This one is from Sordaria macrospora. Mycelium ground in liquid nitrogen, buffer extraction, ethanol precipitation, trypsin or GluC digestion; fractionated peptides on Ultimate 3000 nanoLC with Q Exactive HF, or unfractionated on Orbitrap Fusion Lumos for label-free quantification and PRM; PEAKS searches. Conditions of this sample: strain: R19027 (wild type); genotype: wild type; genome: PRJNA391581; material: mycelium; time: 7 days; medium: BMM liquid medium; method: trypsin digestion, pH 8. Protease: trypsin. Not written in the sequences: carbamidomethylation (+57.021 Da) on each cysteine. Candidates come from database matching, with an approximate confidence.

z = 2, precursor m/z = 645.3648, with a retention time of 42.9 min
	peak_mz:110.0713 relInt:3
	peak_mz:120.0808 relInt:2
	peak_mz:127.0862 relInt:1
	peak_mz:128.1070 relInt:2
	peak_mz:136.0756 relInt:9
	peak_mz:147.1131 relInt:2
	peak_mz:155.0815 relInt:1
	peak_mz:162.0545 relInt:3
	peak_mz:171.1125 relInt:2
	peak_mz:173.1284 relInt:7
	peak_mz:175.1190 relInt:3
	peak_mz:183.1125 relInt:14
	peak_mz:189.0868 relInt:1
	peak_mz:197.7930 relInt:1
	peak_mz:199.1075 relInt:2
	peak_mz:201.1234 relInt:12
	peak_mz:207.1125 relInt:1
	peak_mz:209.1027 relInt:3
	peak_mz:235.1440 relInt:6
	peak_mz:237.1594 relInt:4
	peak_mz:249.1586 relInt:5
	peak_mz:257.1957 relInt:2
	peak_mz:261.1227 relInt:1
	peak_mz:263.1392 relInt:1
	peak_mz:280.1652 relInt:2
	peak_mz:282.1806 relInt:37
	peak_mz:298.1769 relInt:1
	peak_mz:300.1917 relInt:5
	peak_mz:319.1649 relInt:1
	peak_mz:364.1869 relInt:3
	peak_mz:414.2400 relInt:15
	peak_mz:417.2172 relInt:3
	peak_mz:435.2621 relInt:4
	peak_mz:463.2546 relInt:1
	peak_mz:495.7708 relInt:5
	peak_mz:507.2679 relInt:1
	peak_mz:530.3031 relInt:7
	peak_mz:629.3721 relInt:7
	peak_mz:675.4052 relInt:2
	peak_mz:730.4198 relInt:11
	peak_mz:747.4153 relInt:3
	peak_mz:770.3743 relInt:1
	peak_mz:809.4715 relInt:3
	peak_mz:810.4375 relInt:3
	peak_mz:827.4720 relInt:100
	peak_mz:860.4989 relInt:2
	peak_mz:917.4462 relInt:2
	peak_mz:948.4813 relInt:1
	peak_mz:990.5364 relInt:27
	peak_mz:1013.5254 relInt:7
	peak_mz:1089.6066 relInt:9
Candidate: VTVYPTVIQNR
Confidence in the match: very high, 99%
Mass error: +0.9 ppm; Intensity explained: 84%; Cleavages seen: 8 of 10; Source protein: NADP-dependent oxidoreductase domain-containing protein (SMACR_02410, A0A8S8ZJG0); Location: 451-461; Observed mass: 1288.715 Da
Fragment matches:
ion	m/z
y7	827.47
b3-H2O	282.18
y8	990.54
y7²⁺	414.24
b2-H2O	183.11
b2	201.12
y6	730.42
Y immonium	136.08
y9	1089.61
y5	629.37
a2	173.13
y4	530.30
internal VY-CO	235.14
b3	300.19
y8²⁺	495.77
a4	435.26
y3	417.22
y1	175.12
internal TVY	364.19
internal PT	199.11
internal PTV-H2O	280.17
internal PT-CO	171.11
internal PTV	298.18
b4	463.25
internal VY	263.14
internal YP	261.12